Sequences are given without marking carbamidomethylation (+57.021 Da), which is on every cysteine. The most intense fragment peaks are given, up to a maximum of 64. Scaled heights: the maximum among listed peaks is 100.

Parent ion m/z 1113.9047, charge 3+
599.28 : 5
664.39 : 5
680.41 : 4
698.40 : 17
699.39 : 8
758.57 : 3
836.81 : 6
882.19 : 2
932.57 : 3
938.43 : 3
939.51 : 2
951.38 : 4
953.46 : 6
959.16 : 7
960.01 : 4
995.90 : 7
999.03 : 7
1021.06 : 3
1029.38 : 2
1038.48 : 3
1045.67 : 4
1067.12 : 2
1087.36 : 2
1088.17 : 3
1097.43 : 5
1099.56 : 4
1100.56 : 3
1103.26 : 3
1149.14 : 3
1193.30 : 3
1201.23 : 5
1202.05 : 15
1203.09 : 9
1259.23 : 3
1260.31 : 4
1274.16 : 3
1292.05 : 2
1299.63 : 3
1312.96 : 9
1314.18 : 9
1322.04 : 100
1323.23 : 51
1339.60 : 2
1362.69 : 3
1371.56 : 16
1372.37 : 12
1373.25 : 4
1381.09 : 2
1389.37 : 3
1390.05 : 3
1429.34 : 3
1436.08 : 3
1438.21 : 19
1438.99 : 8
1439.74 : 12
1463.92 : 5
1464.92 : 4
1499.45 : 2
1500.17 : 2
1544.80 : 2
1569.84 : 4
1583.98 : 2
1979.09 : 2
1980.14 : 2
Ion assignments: 599.28 [b7], 664.39 [y6], 680.41 [b8-H2O], 698.40 [b8], 699.39 [b8 isotope], 953.46 [y9], 1021.06 [b21++], 1149.14 [y22++], 1299.63 [y12], 1312.96 [y25-H2O++ or y25-NH3++], 1322.04 [y25++], 1371.56 [y26++], 1463.92 [y28++], 1499.45 [y29++], 1569.84 [y15]
First choice: AALSAGKVPPETIDSVIVGNVMQSSSDAAYLAR, carrying a sodium ion in place of a proton (+21.982 Da) at an undetermined site
Probability: 40%
Not ruled out: none of these, probability 60%
Precursor neutral mass: 3338.692 Da

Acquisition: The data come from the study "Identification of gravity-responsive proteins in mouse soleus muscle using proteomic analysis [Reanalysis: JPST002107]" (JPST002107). The sample material stems from Mus musculus. For digestion, trypsin was used. Recorded with CID fragmentation (instrument: LTQ Orbitrap Elite). Expect fragment mass errors of up to 0.5 m/z.